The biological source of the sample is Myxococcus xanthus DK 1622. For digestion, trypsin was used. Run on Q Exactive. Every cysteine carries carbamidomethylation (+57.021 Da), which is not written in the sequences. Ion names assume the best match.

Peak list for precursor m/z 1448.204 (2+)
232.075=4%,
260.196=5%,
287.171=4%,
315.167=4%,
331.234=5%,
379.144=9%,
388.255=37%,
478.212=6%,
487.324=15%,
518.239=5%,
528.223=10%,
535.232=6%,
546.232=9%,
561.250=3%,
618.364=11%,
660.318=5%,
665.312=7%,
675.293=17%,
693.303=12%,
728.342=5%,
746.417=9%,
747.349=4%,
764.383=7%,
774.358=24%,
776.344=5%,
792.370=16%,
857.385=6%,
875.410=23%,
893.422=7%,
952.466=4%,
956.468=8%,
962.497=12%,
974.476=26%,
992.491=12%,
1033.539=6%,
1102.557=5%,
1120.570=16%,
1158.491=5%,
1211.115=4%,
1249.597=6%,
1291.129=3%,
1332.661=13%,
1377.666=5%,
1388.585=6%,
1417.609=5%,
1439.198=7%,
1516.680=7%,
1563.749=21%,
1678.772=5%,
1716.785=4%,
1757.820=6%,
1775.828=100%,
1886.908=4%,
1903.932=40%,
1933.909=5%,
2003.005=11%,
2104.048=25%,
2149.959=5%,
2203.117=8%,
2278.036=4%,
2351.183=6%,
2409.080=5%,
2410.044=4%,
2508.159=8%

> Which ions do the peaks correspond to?
232.075,int(CA)
260.196,y2
287.171,a4
315.167,b4
331.234,y3
379.144,int(CAF)
388.255,y4
478.212,int(VCAF)
487.324,y5
518.239,a6
528.223,b6-H2O
546.232,b6
618.364,y6
665.312,a7
675.293,b7-H2O
693.303,b7
746.417,y7
774.358,b8-H2O
792.370,b8
875.410,b9-H2O
893.422,b9
952.466,y17^2
962.497,y9
974.476,b10-H2O
992.491,b10
1033.539,y10
1102.557,b11-H2O
1120.570,b11
1211.115,y22^2
1249.597,y12
1291.129,y23^2
1332.661,b13
1377.666,y13
1439.198,parent-H2O^2
1563.749,y14
1678.772,y15
1757.820,b16-H2O
1775.828,b16
1886.908,y17-NH3
1903.932,y17
1933.909,b18
2003.005,y18
2104.048,y19
2149.959,b20
2203.117,y20
2278.036,b21
2409.080,b22
2508.159,b23

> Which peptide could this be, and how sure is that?
  GTGVCAFVTVKPDWQESASEQMVGALK (confident, 99%)

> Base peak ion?
For m/z 1775.828, the assignment is b16: the first 16 residues (GTGVCAFVTVKPDWQE), charge 1+.

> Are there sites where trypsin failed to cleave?
Missed sites: 0.

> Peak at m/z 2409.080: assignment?
m/z 2409.080, ion b22, the first 22 residues (GTGVCAFVTVKPDWQESASEQM), charge 1+.

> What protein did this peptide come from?
Acetyl-coenzyme A synthetase (acsA, Q1D030), residues 556 to 582.